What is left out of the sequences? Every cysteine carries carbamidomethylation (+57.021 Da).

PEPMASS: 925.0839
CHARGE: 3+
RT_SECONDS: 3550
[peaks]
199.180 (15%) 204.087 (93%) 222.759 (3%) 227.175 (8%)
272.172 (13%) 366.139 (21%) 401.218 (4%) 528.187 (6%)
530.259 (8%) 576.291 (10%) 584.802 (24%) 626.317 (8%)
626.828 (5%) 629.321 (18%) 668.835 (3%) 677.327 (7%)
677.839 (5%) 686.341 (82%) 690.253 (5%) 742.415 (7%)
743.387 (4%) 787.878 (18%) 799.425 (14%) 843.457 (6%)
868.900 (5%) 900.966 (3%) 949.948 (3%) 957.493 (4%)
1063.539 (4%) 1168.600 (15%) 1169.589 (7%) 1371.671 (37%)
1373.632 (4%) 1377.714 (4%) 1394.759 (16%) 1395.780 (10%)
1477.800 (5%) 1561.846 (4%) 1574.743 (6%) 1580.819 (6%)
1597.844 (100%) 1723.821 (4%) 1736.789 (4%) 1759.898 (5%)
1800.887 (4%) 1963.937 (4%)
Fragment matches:
272.172,y2 +PR
401.218,y3 +E
530.259,y4 +E
629.321,y5 +V
742.415,y6 +I
843.457,y7 +T
957.493,y8 +N
1168.600,y10 +PN
584.802,y10^2
227.175,b2 +LL
576.291,y10-17^2
199.180,a2
204.087,oxonium HexNAc
366.139,oxonium HexHexNAc
528.187,oxonium Hex2HexNAc
799.425,Y1^2
900.966,Y2^2
1394.759,Y0
1597.844,Y1
1800.887,Y2
Call: LLPN(HexNAc2Hex6)NTIVEEPR (prob. 0.90)
Molecular formula: C113H189N19O60 | Calculated mass: 2772.2322 Da | Precursor error: -0.8 ppm | Protein match: Vitellogenin (RvY_01073-1, A0A1D1UL42) | Protein's organism: Ramazzottius varieornatus | Precursor neutral mass: 2772.230 Da | Stretches of unproven order: P3-N4, P11-R12

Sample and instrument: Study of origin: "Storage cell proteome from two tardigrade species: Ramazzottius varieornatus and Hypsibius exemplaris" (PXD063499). Species in the dataset: Ramazzottius varieornatus and Hypsibius exemplaris. Recorded for this sample: material: storage cells; treatment: starved 48 h. Enzyme used for proteolysis: trypsin. Precursors were fragmented using HCD; instrument: Orbitrap Exploris 480.